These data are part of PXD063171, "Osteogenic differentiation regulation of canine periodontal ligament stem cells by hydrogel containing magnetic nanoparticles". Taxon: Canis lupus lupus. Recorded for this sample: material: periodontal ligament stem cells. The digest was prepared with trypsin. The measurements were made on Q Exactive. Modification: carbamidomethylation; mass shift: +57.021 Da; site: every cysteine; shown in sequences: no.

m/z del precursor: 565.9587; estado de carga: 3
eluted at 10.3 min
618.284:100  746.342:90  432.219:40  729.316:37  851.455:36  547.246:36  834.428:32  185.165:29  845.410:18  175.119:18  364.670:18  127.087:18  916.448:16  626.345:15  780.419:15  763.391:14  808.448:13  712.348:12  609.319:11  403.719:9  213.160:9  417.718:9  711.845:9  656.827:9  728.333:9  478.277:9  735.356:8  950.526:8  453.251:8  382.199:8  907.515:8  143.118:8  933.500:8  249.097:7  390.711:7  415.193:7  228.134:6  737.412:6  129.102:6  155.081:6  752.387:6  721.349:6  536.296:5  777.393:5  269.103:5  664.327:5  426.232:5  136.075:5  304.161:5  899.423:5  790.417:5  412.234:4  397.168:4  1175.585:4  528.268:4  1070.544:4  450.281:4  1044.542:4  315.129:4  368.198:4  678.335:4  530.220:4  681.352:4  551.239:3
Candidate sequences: {"VLQHMK(carb)AVQADQER": 0.90}
Mass error: +1.2 ppm
Explained peaks: 618.284 y5 | 746.342 y6 | 432.219 y3 | 729.316 y6-NH3 | 851.455 b7 | 547.246 y4 | 834.428 b7-NH3 | 185.165 a2 | 845.410 y7 | 175.119 y1 | 364.670 y6-H2O^2 | 916.448 y8 | 780.419 b6 | 763.391 b6-NH3 | 609.319 b5 | 213.160 b2 | 417.718 b7-NH3^2 | 728.333 y6-H2O | 478.277 b4 | 950.526 b8 | 382.199 b6-NH3^2 | 933.500 b8-NH3 | 390.711 b6^2 | 415.193 y3-NH3 | 228.134 internal VQ | 426.232 b7^2 | 304.161 y2 | 899.423 y8-NH3 | 450.281 a4 | 315.129 internal QAD | 530.220 y4-NH3